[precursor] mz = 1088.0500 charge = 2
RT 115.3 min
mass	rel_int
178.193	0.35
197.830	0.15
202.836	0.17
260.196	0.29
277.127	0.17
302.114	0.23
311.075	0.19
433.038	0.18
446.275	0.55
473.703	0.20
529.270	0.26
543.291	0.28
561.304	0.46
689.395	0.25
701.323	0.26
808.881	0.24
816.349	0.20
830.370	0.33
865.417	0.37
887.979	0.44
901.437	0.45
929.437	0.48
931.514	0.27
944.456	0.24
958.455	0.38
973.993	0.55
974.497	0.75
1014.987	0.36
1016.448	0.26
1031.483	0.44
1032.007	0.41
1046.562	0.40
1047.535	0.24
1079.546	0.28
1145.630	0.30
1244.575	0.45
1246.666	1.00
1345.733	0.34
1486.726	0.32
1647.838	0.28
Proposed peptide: IDGDKD[Dehydrated]GFVTVDELKDWIK
Certainty: 75%
Close rivals: IDGD[Dehydrated]KDGFVTVDELKDWIK (prob. 10%)
The fragments leave the site open.
Source protein: Calumenin (CALU, O43852) | Position in protein: 80-98 | Taxon: Homo sapiens
Annotation, taking the likeliest candidate: 260.20 is y(2), 446.28 is y(3), 561.30 is y(4), 689.40 is y(5), 931.51 is y(7), 1046.56 is y(8), 1145.63 is y(9), 1246.67 is y(10), 1345.73 is y(11), 887.98 is y(15)++, 973.99 is y(17)++, 529.27 is b(5), 830.37 is b(8), 929.44 is b(9), 1244.58 is b(12), 1486.73 is b(14), 865.42 is b(16)++, 958.46 is b(17)++, 1014.99 is b(18)++, 543.29 is y(4)-H2O, 901.44 is a(9), 1079.55 is precursor-NH3++, 302.11 is DW internal, 974.50 is y(17)++ M+1

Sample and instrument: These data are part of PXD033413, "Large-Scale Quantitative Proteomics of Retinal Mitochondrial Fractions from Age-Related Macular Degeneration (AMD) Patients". Biological source: Homo sapiens. Recorded for this sample: material: retinal pigment epithelium, organelle-enriched fraction; clinical group: early AMD (Minnesota Grading System stage 2). Proteins were subjected to digestion with trypsin. Source instrument: Orbitrap Fusion Lumos.